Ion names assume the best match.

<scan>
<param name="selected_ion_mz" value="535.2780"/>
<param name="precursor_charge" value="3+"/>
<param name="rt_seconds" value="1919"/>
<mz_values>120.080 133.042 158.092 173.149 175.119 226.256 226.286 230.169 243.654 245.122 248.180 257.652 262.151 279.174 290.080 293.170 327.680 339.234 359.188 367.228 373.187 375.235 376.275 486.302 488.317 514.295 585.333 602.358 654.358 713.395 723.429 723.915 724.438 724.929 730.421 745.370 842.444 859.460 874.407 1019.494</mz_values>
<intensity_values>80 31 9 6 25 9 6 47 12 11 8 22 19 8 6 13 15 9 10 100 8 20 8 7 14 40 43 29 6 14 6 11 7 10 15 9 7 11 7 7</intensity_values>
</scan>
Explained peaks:
immonium F	120.080
immonium C(cam)	133.042
y1-NH3	158.092
y1	175.119
intact tag	230.169
y2-NH3	245.122
b2(2+)	257.652
y2	262.151
internal-C(+57.02)E	290.080
b3(2+)	293.170
a1	339.234
b1	367.228
b4(2+)	373.187
y3	375.235
a2	486.302
y4	488.317
b2	514.295
b3	585.333
y5	602.358
y6-NH3	713.395
y6	730.421
b4	745.370
y7-NH3	842.444
y7	859.460
b5	874.407
y8	1019.494
Interpretation: (+229.16)-HFAC(+57.02)EQNLLSR - high, 99%
Theoretical neutral mass: 1602.8140 Da
Explained intensity: 83%
Backbone bonds with an ion: 10 of 10
From protein: Exosome complex component RRP46 (EXOSC5, Q9NQT4)
Taxon: Homo sapiens
Observed mass: 1602.812 Da
Residues whose order the peaks leave open: none

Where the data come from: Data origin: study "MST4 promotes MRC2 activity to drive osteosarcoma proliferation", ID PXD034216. Organism: Homo sapiens. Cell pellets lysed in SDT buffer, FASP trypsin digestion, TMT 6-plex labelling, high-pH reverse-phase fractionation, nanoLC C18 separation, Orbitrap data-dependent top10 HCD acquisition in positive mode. Experimental condition: strain: SaOS-2; material: osteosarcoma cells; tmt mix: MST4 overexpression and empty vector control, three replicates each. The protein sample was treated with trypsin for digestion. The instrument in this experiment was Orbitrap Fusion; ions were fragmented by HCD.